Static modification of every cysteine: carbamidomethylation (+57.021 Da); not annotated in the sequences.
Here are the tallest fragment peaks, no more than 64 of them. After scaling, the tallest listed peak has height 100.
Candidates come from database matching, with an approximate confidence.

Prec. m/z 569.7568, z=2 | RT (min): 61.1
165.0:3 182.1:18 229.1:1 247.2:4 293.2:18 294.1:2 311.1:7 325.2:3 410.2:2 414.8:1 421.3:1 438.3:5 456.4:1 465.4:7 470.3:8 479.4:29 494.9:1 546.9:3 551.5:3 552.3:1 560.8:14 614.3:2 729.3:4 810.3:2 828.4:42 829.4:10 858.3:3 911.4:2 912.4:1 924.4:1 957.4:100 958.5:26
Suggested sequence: TIHDFDVEY, 99%
PTMs: none; Molecular formula: C52H71N11O18; Precursor mass error: +1.0 ppm; Matched intensity: 87%; Cleavages seen: 4 of 8; From protein: Cubilin (CUBN, O60494); Organism: Homo sapiens; Measured neutral mass: 1137.499 Da; Residues the ladder does not order: T1-F5
Peak labels: 165.0 -> y1-17; 182.1 -> y1; 293.2 -> y2-18; 311.1 -> y2; 410.2 -> y3; 470.3 -> b8-18^2; 479.4 -> b8^2; 560.8 -> prec-18^2; 614.3 -> b5; 729.3 -> b6; 810.3 -> b7-18; 828.4 -> b7; 829.4 -> b7 13C; 957.4 -> b8; 958.5 -> b8 13C

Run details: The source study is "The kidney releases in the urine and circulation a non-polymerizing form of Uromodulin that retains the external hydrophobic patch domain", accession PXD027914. Sample origin: Homo sapiens. The sample: method: Orbitrap Fusion Lumos, chymotrypsin digest, CID. The digesting enzyme was chymotrypsin. Which fragmentation method? CID. Fragment tolerance: 0.5 m/z.